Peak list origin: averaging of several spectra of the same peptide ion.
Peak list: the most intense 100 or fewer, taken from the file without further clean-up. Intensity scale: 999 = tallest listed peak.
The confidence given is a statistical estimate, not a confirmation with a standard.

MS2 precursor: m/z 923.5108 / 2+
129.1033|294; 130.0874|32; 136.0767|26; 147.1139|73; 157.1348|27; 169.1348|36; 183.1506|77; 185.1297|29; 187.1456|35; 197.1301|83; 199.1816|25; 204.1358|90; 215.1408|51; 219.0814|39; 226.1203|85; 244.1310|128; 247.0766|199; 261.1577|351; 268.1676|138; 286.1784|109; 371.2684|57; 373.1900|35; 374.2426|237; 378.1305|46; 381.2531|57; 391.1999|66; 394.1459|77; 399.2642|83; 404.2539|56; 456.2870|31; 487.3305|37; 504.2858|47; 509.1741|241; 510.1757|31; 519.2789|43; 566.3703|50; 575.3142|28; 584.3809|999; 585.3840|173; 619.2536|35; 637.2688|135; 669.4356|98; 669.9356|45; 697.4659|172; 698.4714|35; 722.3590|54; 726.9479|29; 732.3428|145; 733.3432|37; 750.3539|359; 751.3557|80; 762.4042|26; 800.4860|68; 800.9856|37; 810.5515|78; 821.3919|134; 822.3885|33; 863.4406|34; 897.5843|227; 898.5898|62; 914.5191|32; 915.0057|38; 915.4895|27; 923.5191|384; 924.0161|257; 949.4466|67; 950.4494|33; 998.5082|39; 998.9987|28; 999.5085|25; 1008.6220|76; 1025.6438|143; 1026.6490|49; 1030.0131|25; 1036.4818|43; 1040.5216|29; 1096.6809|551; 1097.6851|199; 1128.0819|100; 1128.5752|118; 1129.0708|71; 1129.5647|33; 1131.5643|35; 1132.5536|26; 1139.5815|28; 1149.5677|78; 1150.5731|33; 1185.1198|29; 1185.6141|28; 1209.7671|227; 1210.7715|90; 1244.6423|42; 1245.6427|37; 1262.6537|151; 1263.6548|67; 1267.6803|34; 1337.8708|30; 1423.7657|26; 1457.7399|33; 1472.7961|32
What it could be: {"MDFDKIAQSLLPLLGGK": "99%"}
Formula: C84H140N20O24S
Calculated mass: 1845.0070 Da
Residues the ladder does not order: M1-D2
Fragment matches: 129.1033 -> y1-18 | 130.0874 -> y1-17 | 147.1139 -> y1 | 157.1348 -> int. IA-28 | 185.1297 -> int. IA | 204.1358 -> y2 | 219.0814 -> a2 | 244.1310 -> y3-17 | 247.0766 -> b2 | 261.1577 -> y3 | 374.2426 -> y4 | 378.1305 -> int. DFD | 381.2531 -> int. PLLG | 391.1999 -> int. FDK | 394.1459 -> b3 | 487.3305 -> y5 | 504.2858 -> int. FDKI | 509.1741 -> b4 | 510.1757 -> b4 iso1 | 584.3809 -> y6 | 585.3840 -> y6 iso1 | 619.2536 -> b5-18 | 637.2688 -> b5 | 669.4356 -> y13^2+ | 669.9356 -> y13^2+ iso1 | 697.4659 -> y7 | 698.4714 -> y7 iso1 | 722.3590 -> a6 | 726.9479 -> y14^2+ | 732.3428 -> b6-18 | 733.3432 -> b6-18 iso1 | 750.3539 -> b6 | 751.3557 -> b6 iso1 | 800.4860 -> y15^2+ | 800.9856 -> y15^2+ iso1 | 810.5515 -> y8 | 821.3919 -> b7 | 822.3885 -> b7 iso1 | 897.5843 -> y9 | 898.5898 -> y9 iso1 | 914.5191 -> precursor-18^2+ | 915.0057 -> precursor-17^2+ | 923.5191 -> precursor^2+ | 924.0161 -> precursor^2+ iso1 | 949.4466 -> b8 | 950.4494 -> b8 iso1 | 1008.6220 -> y10-17 | 1025.6438 -> y10 | 1026.6490 -> y10 iso1 | 1036.4818 -> b9 | 1096.6809 -> y11 | 1097.6851 -> y11 iso1 | 1131.5643 -> b10-18 | 1132.5536 -> b10-18 iso1 | 1149.5677 -> b10 | 1150.5731 -> b10 iso1 | 1209.7671 -> y12 | 1210.7715 -> y12 iso1 | 1244.6423 -> b11-18 | 1245.6427 -> b11-18 iso1 | 1262.6537 -> b11 | 1263.6548 -> b11 iso1 | 1337.8708 -> y13 | 1472.7961 -> b13

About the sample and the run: The sample was sourced from Escherichia coli. The spectra were recorded with HCD fragmentation.